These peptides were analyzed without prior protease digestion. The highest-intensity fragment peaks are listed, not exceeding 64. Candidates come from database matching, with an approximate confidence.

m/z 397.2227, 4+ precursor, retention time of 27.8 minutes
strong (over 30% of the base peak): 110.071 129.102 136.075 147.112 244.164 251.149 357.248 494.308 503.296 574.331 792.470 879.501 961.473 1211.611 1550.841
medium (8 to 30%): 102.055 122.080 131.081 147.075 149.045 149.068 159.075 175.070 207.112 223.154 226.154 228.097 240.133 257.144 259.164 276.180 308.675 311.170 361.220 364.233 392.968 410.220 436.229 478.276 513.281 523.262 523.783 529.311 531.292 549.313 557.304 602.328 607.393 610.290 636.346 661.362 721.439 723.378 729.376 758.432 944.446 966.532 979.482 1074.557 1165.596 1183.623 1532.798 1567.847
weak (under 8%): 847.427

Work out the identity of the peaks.
147.112 y1; 244.164 y2; 357.248 y3; 494.308 y4; 607.393 y5; 721.439 y6; 361.220 y6++; 792.470 y7; 879.501 y8; 966.532 y9; 979.482 b9; 129.102 y1-H2O; 226.154 y2-H2O; 240.133 b2-H2O; 531.292 b4-H2O; 602.328 b5-H2O; 847.427 b8-H2O; 961.473 b9-H2O; 1074.557 b10-H2O; 1211.611 b11-H2O; 102.055 a1; 392.968 precursor-NH3++++; 131.081 int AS-CO; 147.075 int SS-CO; 159.075 int AS; 175.070 int SS; 223.154 int LH-CO; 251.149 int LH; 364.233 int LHL; 436.229 int ANLH; 478.276 int NLHL; 110.071 imm(H); 136.075 imm(Y)

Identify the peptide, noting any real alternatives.
EKKYASSANLHLPK - 0.99